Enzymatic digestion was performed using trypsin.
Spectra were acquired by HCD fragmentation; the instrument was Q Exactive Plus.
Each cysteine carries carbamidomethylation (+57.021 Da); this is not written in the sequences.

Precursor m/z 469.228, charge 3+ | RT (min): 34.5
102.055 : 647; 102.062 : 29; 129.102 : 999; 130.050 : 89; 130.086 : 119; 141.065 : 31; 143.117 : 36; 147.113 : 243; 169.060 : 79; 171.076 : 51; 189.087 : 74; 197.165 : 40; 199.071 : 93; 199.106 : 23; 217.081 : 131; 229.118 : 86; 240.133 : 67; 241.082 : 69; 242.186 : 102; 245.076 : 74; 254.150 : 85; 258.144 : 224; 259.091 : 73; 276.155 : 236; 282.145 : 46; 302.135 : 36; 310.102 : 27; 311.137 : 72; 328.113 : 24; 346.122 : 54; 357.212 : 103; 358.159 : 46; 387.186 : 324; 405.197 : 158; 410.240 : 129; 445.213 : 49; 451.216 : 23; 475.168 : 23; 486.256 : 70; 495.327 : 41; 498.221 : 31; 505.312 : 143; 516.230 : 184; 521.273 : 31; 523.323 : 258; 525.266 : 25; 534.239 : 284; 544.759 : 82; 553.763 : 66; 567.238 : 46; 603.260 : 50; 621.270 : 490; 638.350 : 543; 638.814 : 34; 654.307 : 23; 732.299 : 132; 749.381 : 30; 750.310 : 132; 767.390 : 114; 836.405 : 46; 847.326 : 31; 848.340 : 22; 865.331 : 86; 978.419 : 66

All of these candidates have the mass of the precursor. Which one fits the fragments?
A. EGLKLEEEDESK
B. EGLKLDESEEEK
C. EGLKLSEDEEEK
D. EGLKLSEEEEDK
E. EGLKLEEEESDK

B, EGLKLDESEEEK. b and y ions with a match: 5 for A, 11 for B, 8 for C, 5 for D and 5 for E.

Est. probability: 0.99
Fragment ions: 102.055 a1; 129.102 y1-H2O; 130.086 y1-NH3; 147.113 y1; 169.060 b2-H2O; 189.087 int. ES-CO; 199.071 int. ES-H2O; 217.081 int. ES; 229.118 int. LD; 241.082 int. EE-H2O; 242.186 int. LK; 245.076 int. DE; 258.144 y2-H2O; 259.091 int. EE; 276.155 y2; 282.145 b3-H2O; 302.135 y5-H2O^2; 311.137 y5^2; 328.113 int. ESE-H2O; 346.122 int. ESE; 357.212 int. KLD; 358.159 int. LDE; 387.186 y3-H2O; 405.197 y3; 410.240 b4-H2O; 475.168 int. ESEE; 486.256 int. KLDE; 516.230 y4-H2O; 523.323 b5-H2O; 534.239 y4; 544.759 y9-H2O^2; 553.763 y9^2; 603.260 y5-H2O; 621.270 y5; 638.350 b6-H2O; 638.814 y11^2; 732.299 y6-H2O; 750.310 y6; 767.390 b7-H2O; 847.326 y7-H2O; 865.331 y7; 978.419 y8